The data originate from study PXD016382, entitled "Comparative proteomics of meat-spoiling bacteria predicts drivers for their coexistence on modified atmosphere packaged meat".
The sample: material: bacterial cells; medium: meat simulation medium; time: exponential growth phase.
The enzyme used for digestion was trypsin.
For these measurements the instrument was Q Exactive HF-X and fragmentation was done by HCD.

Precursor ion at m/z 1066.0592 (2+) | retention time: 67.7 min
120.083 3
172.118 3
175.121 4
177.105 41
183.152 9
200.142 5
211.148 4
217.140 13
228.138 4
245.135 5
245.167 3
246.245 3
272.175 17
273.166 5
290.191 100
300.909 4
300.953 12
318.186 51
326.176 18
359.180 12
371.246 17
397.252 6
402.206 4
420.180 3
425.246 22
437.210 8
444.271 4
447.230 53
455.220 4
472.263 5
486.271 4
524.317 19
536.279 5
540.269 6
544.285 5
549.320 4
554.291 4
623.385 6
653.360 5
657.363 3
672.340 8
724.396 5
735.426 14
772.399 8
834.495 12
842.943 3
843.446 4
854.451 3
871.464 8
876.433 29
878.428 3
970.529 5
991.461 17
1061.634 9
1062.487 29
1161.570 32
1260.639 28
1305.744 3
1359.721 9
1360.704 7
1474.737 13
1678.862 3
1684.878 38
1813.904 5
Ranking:
1. [Carbamidomethyl]-FLEPIDVVVADGFGEDVPR (prob. 0.70)
Precursor neutral mass: 2130.104 Da
Ions assigned: y1 at 175.121 | y2 at 272.175 | y3 at 371.246 | y4 at 486.271 | y6 at 672.340 | y8 at 876.433 | y9 at 991.461 | y11 at 1161.570 | y12 at 1260.639 | y13 at 1359.721 | y14 at 1474.737 | y16 at 1684.878 | y16(2+) at 842.943 | b2 at 318.186 | b3 at 447.230 | b4 at 544.285 | b5 at 657.363 | b6 at 772.399 | b7 at 871.464 | b8 at 970.529 | a1 at 177.105 | a2 at 290.191 | internal PI-CO at 183.152 | internal PI at 211.148 | internal PID at 326.176 | internal PIDV at 425.246 | internal EPID at 455.220 | internal PIDVV at 524.317 | internal PIDVVV at 623.385 | immonium F at 120.083 | y16(2+) 13C at 843.446